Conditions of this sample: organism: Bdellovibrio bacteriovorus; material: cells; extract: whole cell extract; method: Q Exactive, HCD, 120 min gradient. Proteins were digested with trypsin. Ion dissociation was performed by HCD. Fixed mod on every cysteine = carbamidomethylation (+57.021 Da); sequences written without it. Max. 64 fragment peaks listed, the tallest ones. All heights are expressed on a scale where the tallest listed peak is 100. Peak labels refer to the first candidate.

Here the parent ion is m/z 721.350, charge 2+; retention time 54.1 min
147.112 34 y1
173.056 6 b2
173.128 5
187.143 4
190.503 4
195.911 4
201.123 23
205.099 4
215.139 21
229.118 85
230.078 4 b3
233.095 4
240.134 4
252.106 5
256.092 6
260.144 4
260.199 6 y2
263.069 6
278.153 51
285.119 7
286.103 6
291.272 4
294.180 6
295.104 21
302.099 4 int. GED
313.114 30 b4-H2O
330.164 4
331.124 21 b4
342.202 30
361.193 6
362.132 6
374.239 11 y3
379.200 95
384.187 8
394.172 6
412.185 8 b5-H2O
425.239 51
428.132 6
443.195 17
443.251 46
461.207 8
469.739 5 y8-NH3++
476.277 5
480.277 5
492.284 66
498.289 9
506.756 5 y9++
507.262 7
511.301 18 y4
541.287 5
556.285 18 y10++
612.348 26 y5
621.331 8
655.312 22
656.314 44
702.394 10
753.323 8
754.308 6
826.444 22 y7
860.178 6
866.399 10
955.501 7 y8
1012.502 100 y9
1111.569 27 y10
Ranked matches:
  GDGTVGEDVTHNIK	0.99
Bonds covered: 11 of 13
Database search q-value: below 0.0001
Taxon: Bdellovibrio bacteriovorus
Neutral mass: 1440.685 Da
Order not shown by the fragments: G1-D2, D8-V9